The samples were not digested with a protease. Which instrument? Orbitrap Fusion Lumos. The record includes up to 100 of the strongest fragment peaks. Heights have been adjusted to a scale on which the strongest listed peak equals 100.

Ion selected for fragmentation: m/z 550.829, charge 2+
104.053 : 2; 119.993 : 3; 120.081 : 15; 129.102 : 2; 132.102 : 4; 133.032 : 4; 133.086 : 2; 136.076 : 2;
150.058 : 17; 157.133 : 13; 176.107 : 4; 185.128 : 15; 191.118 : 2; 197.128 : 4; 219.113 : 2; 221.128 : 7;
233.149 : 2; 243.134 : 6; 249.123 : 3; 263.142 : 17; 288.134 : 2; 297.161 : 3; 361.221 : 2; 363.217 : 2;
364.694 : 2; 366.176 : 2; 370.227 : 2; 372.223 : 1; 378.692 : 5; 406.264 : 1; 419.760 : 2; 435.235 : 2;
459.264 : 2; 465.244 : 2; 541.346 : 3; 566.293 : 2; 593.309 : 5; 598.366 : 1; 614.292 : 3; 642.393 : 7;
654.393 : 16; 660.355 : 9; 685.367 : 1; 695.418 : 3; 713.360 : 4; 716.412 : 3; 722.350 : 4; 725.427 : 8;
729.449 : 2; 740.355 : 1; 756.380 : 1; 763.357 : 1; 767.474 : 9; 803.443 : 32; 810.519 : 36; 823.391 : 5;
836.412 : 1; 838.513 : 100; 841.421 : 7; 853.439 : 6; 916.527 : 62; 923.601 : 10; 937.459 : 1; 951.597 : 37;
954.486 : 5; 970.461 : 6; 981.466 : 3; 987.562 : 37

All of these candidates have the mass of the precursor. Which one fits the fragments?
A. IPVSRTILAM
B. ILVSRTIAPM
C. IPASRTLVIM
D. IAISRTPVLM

D, that is, IAISRTPVLM. b and y ions matched to peaks: 5 for A, 3 for B, 7 for C and 14 for D.

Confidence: 0.99
Fragment assignments: y1 150.058, y2 263.142, y4 459.264, y6 716.412, y7 803.443, y8 916.527, y9 987.562, b2 185.128, b5 541.346, b6 642.393, b7 2+ 370.227, b8 838.513, b8 2+ 419.760, b9 951.597, b7-H2O 2+ 361.221, a2 157.133, a8 810.519, a9 923.601, internal PV 197.128, immonium M 104.053